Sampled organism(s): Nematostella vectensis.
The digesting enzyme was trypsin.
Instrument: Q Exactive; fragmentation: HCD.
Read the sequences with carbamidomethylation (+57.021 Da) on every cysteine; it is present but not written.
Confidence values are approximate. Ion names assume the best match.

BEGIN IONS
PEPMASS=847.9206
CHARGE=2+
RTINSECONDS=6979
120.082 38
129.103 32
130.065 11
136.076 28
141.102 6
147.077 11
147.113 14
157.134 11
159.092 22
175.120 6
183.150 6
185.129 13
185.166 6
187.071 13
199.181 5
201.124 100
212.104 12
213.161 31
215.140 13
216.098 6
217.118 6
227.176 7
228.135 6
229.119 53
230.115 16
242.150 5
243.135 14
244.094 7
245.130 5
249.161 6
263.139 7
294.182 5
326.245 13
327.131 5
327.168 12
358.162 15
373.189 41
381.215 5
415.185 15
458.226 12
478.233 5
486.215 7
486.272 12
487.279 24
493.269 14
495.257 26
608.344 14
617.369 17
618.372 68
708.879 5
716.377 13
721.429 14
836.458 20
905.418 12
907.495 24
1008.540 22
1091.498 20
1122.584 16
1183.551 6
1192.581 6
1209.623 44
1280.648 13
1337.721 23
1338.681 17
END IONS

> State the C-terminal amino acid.
Lysine, K.

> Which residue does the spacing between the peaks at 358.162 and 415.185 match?
The match is glycine (G): gap 57.023, residue mass 57.021.

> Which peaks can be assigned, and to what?
y1 +K 147.113
y2 +F 294.182
y3 +S 381.215
y4 +N 495.257
y5 +L 608.344
y6 +L 721.429
y7 +D 836.458
y8 +A 907.495
y9 +T 1008.540
y10 +N 1122.584
y11 +S 1209.623
y12 +A 1280.648
b2 +DL 229.119
b3 +E 358.162
b4 +G 415.185
b5 +A 486.215
y1-H2O 129.103
y4-NH3 478.233
y11-NH3 1192.581
b12-NH3 1183.551
a2 201.124
a5 458.226
EG internal 187.071
LL-CO internal 199.181
LE-CO internal 215.140
NT internal 216.098
LL internal 227.176
LN internal 228.135
LE internal 243.135
imm F 120.082

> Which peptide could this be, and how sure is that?
DLEGASNTADLLNSFK
How sure: 99%
Lower-ranked matches: none close

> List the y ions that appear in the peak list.
y1, y2, y3, y4, y5, y6, y7, y8, y9, y10, y11 and y12.

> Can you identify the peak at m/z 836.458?
m/z 836.458 corresponds to y7, i.e. the last 7 residues (DLLNSFK), charge 1+.

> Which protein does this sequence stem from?
Catenin alpha (NEMVEDRAFT_v1g82641, A7RIF5), residues 148 to 163.